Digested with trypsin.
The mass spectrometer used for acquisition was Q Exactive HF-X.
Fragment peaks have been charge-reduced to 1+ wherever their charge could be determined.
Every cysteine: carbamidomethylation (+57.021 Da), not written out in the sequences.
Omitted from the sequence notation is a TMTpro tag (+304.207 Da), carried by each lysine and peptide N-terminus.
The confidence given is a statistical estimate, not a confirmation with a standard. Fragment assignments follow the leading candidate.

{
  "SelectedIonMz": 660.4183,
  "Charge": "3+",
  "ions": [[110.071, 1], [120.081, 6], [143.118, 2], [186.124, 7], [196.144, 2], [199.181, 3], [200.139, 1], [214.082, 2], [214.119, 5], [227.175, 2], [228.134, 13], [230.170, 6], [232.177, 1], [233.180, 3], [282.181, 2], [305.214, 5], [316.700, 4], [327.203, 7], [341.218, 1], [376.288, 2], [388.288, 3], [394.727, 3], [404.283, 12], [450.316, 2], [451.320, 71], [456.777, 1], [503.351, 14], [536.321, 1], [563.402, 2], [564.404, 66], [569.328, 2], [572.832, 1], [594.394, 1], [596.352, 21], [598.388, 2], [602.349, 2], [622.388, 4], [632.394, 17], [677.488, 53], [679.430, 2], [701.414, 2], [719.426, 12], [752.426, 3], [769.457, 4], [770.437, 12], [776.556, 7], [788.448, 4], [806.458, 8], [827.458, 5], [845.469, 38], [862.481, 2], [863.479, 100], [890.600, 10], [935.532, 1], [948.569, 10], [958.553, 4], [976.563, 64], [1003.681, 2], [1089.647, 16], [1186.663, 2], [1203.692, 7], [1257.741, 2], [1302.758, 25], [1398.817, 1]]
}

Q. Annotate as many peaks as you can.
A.
- y(1), 451.320
- y(2), 564.404
- y(3), 677.488
- y(4), 776.556
- y(5), 890.600
- y(6), 1003.681
- b(1), 404.283
- b(2), 503.351
- b(3), 632.394
- b(4), 719.426
- b(5), 806.458
- b(6), 863.479
- b(7), 976.563
- b(8), 1089.647
- b(9), 1203.692
- b(10), 1302.758
- b(4)-H2O, 701.414
- b(5)-H2O, 788.448
- b(6)-H2O, 845.469
- b(7)-H2O, 958.553
- b(9)-NH3, 1186.663
- b(11)-NH3, 1398.817
- a(1), 376.288
- a(7), 948.569
- internal NV-CO, 186.124
- internal IL-CO, 199.181
- internal LN-CO, 200.139
- internal NV, 214.119
- internal IL, 227.175
- internal LN, 228.134
- internal LNV, 327.203
- internal ILN, 341.218
- tag ion, 305.214

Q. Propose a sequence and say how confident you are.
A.
1. VVESSGILNVLIK - near certain

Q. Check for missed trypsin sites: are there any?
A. No missed cleavages.